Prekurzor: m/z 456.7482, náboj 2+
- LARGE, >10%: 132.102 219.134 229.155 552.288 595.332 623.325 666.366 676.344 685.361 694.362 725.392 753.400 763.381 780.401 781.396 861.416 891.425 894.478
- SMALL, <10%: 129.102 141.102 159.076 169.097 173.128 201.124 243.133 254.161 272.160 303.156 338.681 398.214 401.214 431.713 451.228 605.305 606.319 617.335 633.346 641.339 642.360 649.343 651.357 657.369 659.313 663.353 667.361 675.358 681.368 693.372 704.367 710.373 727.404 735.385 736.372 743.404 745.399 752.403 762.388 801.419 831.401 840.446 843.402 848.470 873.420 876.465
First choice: RPSGPGAASL
Estimated probability: 99%
Modifications: none | Calculated monoisotopic mass: 911.4825 Da | Mass error: -0.7 ppm | Backbone bonds with an ion: 6 of 9 | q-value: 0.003 | Protein: Large ribosomal subunit protein bL21m (MRPL21, Q7Z2W9) | Species: Homo sapiens | Measured neutral mass: 911.482 Da
What each peak is:
m/z 694.362: b8
m/z 623.325: b7
m/z 781.396: b9
m/z 219.134: y2
m/z 666.366: a8
m/z 763.381: b9-18
m/z 132.102: y1
m/z 595.332: a7
m/z 552.288: b6
m/z 753.400: a9
m/z 201.124: y2-18
m/z 159.076: internal AS
m/z 272.160: y3-18
m/z 254.161: b2
m/z 398.214: b4
m/z 338.681: b8-18^2

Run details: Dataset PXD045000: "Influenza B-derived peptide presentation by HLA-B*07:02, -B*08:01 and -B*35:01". Sample organism: Homo sapiens. Experimental condition: strain: C1R.B*07:02; material: B-lymphoblastoid cells; genotype: transfected with HLA-B*07:02; treatment: uninfected; extract: HLA class I peptides immunopurified with W6/32 antibody; fraction: pool 8. These are peptides measured without any protease digest. Instrument | Q Exactive.